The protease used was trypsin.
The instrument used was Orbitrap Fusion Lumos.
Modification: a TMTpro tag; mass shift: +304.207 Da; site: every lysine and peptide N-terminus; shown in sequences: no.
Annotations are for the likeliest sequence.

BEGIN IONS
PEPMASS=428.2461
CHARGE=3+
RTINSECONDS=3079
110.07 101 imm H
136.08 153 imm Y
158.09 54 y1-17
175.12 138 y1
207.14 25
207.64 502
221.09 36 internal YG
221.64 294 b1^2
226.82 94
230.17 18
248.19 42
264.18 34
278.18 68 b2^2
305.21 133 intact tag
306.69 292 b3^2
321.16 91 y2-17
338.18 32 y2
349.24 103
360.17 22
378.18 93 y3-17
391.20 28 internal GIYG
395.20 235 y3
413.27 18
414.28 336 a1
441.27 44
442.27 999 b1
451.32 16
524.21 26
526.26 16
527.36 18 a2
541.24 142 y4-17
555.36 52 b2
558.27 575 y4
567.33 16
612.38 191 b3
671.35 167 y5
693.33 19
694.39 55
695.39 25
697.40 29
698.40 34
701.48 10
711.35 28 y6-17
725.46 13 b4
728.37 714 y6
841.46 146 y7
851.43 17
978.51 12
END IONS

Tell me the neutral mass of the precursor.
Neutral mass: 1281.716 Da; formula: (m/z − 1.00728) × 3.

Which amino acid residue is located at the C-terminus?
Arginine [R].

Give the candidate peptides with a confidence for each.
1. HLGIYGYR (99%)

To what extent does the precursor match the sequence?
The calculated m/z equals 428.2458; accordingly, the error equals +0.8 ppm.

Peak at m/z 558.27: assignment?
The signal at m/z 558.27 is annotated y4: the last 4 residues (YGYR), charge 1+.